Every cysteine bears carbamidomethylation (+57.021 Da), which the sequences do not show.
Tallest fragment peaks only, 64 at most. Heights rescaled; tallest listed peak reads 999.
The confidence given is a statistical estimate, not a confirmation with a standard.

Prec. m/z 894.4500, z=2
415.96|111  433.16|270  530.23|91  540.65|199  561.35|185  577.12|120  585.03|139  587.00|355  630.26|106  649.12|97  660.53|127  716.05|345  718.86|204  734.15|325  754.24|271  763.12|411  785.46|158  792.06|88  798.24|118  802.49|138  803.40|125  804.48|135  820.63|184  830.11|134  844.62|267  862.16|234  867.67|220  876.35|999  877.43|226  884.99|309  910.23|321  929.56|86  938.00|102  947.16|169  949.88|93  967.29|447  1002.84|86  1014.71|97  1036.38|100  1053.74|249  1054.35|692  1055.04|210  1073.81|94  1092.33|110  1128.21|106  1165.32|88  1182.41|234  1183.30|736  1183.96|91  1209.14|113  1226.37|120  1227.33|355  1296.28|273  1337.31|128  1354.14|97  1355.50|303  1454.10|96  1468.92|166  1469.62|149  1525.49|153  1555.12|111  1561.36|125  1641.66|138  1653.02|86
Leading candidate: VYAGTLQ[Deamidated]SGSYVQNATK (confidence 0.98)
Mods: deamidation on Q7; Chemical formula: C78H122N20O28; Calculated monoisotopic mass: 1786.8737 Da; Precursor mass error: +6.5 ppm; Explained intensity: 50%; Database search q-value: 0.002; Protein: Elongation factor G (fusA, A0A2T5IP98); Residues: 330-346; Organism: Trichococcus patagoniensis; Order taken from the database: V1-Y2, A3-T5, S10-Y11, A15-T16
Explained peaks: 415.96 y4-NH3; 433.16 y4; 561.35 y5; 577.12 a6; 587.00 b6-H2O; 716.05 b7-H2O; 734.15 b7; 763.12 y15++; 884.99 parent-H2O++; 910.23 y8; 947.16 b10-H2O; 967.29 y9; 1036.38 y10-H2O; 1054.35 y10; 1128.21 b11; 1165.32 y11-H2O; 1183.30 y11; 1227.33 b12; 1296.28 y12; 1337.31 b13-H2O; 1355.50 b13; 1469.62 b14; 1525.49 y15; 1641.66 b16

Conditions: The sample is from Trichococcus patagoniensis. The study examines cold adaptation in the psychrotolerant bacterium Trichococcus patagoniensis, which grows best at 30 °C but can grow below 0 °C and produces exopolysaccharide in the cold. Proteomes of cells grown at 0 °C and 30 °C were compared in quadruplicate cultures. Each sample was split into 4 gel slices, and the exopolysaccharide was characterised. The sample: strain: DSM 18806T; material: cells; treatment: growth at 0 °C; extract: French press lysate, in-gel tryptic digest; fraction: gel slice b. Digestion protease: trypsin. Mass spectrometer LTQ Orbitrap, fragmentation CID. Fragment m/z values are accurate only to about 0.5.